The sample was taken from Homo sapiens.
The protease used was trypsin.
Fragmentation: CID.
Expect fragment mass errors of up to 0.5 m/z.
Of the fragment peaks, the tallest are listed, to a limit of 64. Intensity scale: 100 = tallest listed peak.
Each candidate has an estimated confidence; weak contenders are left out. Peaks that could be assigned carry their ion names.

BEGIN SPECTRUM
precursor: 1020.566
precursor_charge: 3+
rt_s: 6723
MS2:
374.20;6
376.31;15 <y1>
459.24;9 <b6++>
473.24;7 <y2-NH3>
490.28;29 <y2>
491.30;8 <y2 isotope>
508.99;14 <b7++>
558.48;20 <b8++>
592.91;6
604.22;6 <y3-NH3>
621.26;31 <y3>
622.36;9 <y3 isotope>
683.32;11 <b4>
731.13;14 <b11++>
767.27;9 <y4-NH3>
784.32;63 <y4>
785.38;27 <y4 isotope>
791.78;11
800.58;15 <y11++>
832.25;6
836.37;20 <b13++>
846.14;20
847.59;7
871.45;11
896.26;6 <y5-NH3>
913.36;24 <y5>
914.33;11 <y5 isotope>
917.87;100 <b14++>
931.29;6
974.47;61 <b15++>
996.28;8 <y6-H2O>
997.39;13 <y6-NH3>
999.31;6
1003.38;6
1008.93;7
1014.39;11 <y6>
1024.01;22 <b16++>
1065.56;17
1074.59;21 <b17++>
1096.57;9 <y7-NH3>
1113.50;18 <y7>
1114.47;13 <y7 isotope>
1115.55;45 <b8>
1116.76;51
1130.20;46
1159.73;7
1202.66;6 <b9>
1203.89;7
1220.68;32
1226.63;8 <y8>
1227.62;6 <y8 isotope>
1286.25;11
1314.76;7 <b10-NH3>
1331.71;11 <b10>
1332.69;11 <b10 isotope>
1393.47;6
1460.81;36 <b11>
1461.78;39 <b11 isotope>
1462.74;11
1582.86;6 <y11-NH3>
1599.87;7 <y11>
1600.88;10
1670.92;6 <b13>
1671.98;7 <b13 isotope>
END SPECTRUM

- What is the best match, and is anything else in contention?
  (+229.16)-LVQLYAVVSEEPIYIVTEYMNK(+229.16), probability 0.99

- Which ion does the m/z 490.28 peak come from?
  The identity of the m/z 490.28 peak is y2: the last 2 residues (NK), charge 1+.

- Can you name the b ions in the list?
  b4, b6, b7, b8, b9, b10, b11, b13, b14, b15, b16 and b17.